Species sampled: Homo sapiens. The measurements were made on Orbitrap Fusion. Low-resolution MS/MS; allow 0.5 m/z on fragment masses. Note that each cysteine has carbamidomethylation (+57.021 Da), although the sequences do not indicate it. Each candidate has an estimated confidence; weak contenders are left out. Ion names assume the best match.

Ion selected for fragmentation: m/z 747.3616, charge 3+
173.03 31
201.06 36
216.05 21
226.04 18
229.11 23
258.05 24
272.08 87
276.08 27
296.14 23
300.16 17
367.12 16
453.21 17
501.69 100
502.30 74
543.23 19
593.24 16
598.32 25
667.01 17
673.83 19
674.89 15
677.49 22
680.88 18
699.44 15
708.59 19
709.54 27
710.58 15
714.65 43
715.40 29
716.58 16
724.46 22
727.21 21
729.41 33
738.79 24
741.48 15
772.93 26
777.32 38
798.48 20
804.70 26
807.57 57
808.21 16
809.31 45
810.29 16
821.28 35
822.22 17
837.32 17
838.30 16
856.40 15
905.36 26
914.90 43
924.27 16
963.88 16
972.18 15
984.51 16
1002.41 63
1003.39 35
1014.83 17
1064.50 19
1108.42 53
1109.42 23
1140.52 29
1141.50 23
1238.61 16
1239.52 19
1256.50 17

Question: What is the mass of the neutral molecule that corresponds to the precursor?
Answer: With 1.00728 as the proton mass, (m/z − 1.00728) × 3 = 2239.063 Da.

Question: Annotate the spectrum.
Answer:
mz,ion
276.08,y2
777.32,y6
905.36,y7
453.21,y7^2
1002.41,y8
501.69,y8^2
673.83,y11^2
724.46,y12^2
772.93,y13^2
856.40,y14^2
963.88,y16^2
680.88,y17^3
201.06,b2
1238.61,b11
258.05,y2-18
807.57,y14-98^2
914.90,y16-98^2
296.14,b3-18
598.32,b6-98
1140.52,b11-98
173.03,a2
714.65,prec-98^3
741.48,prec-18^3
1003.39,y8 isotope
1141.50,b11-98 isotope

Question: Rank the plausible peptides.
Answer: {"ISLSKS(+79.97)PTKTDPKNEEEEK": "confident"}

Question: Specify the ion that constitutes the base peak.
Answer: The identity of the m/z 501.69 peak is y8^2: the last 8 residues (PKNEEEEK), charge 2+.